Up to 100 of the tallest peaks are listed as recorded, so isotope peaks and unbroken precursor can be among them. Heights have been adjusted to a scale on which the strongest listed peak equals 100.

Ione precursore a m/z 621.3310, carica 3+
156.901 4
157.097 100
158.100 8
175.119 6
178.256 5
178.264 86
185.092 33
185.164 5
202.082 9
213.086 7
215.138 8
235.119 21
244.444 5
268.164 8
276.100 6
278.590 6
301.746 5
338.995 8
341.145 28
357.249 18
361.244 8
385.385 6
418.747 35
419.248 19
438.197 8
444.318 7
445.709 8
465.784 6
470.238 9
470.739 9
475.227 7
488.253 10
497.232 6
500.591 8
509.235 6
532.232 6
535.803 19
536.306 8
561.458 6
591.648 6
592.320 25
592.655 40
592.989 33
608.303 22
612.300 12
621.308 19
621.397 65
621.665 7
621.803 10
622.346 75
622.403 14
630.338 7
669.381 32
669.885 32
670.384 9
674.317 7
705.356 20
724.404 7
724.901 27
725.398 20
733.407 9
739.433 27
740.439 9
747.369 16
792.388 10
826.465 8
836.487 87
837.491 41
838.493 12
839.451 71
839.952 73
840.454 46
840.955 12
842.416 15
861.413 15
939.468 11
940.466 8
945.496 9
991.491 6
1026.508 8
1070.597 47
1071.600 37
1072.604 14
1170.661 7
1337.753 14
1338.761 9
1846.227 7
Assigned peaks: [(357.249, "y3"), (739.433, "y7"), (836.487, "y8"), (418.747, "y8 2+"), (1070.597, "y10"), (535.803, "y10 2+"), (1337.753, "y13"), (669.381, "y13 2+"), (733.407, "y14 2+"), (839.451, "y16 2+"), (592.320, "y17 3+"), (185.092, "b2"), (792.388, "b8"), (1026.508, "b10"), (724.404, "y14-H2O 2+"), (724.901, "y14-NH3 2+"), (157.097, "a2"), (213.086, "internal PD"), (235.119, "internal PH"), (268.164, "internal PAV"), (341.145, "internal PDQ"), (438.197, "internal PPDQ"), (509.235, "internal PDQPA"), (608.303, "internal PDQPAV"), (158.100, "a2 isotope"), (419.248, "y8 2+ isotope"), (536.306, "y10 2+ isotope"), (592.655, "y17 3+ isotope"), (592.989, "y17 3+ 2nd isotope"), (669.885, "y13 2+ isotope"), (670.384, "y13 2+ 2nd isotope"), (725.398, "y14-NH3 2+ isotope"), (740.439, "y7 isotope"), (837.491, "y8 isotope"), (838.493, "y8 2nd isotope"), (839.952, "y16 2+ isotope"), (840.454, "y16 2+ 2nd isotope"), (840.955, "y16 2+ 3rd isotope"), (1071.600, "y10 isotope"), (1072.604, "y10 2nd isotope"), (1338.761, "y13 isotope")]
First choice: SPPDQPAVPHPPPSTPIK
P(correct): 0.90
Modified residues: none
Molecular formula: C85H132N22O25
Error: -1.2 ppm
Bonds covered: 8 of 17
From protein: Alpha-adducin (ADD1, A0A096NZ36)
Location: 631-648

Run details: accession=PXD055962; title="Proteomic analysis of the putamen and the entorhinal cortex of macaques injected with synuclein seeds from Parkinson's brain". Recorded for this sample: organism: Papio (baboon). Proteins were cut into peptides with trypsin. Run on Orbitrap Fusion Lumos, fragmented with HCD.